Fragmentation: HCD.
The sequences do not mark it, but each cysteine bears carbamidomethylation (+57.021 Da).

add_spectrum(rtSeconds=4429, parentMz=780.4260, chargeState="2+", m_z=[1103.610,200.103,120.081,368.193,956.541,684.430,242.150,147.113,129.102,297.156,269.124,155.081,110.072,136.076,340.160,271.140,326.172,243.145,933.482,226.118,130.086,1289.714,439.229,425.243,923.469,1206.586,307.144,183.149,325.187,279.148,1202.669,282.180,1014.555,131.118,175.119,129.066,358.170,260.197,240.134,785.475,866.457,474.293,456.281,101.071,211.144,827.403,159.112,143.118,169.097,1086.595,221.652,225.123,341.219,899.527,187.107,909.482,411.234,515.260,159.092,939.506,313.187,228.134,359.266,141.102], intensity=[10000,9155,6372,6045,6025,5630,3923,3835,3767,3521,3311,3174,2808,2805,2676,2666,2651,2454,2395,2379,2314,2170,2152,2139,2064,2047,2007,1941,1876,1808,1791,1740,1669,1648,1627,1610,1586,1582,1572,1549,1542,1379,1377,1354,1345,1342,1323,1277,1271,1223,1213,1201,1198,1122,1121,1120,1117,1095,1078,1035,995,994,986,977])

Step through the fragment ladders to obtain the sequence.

For the precursor at m/z 780.4260 in charge state 2+, the neutral mass is 1558.837 Da.

Reading from the C-terminal end, the y series starts at water plus a proton (19.018):
y1 147.113: +128.095 = K
y2 260.197: +113.084 = L/I
y3 359.266: +99.069 = V
y4 474.293: +115.027 = D
y6 684.430: +210.137 = possibly L/I + P (order not shown)
y7 785.475: +101.045 = T
y8 899.527: +114.052 = N
y9 956.541: +57.014 = G
y10 1103.610: +147.069 = F
y11 1202.669: +99.059 = V
y12 1289.714: +87.045 = S
Delta mass, final y ion to intact peptide (MH+): 270.13 = possibly N + R (order not shown)

Series: b; read from: N-terminus; start: a proton (1.007):
b? 129.066: +128.059 = possibly Q, or A + G (order not shown)
b? 200.103: +71.037 = A
b? 271.140: +71.037 = A
b? 358.170: +87.030 = S

Reading, N- to C-terminus: <128.059>AASVFGNT<210.137>DVLK (unresolved stretches are given as masses). I and L are not distinguished.

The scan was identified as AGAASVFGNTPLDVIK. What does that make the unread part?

128.059: AG, 128.059 by calculation
210.137: PL, 210.137 by calculation
Its calculated mass is 1558.836 Da, and the precursor gives 1558.837.

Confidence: secure, 99%
Interpreted peaks:
1103.610 → y10
200.103 → b3
120.081 → Imm-F
956.541 → y9
684.430 → y6
147.113 → y1
129.102 → y1-H2O
340.160 → b5-H2O
271.140 → b4
326.172 → int(PLD)
243.145 → a4
130.086 → y1-NH3
1289.714 → y12
439.229 → b6-H2O
425.243 → int(PLDV)
183.149 → int(PL-CO)
1202.669 → y11
129.066 → b2
358.170 → b5
260.197 → y2
785.475 → y7
474.293 → y4
456.281 → y4-H2O
101.071 → a2
211.144 → int(PL)
159.112 → int(SV-CO)
169.097 → int(SV-H2O)
899.527 → y8
187.107 → int(SV)
939.506 → y9-NH3
359.266 → y3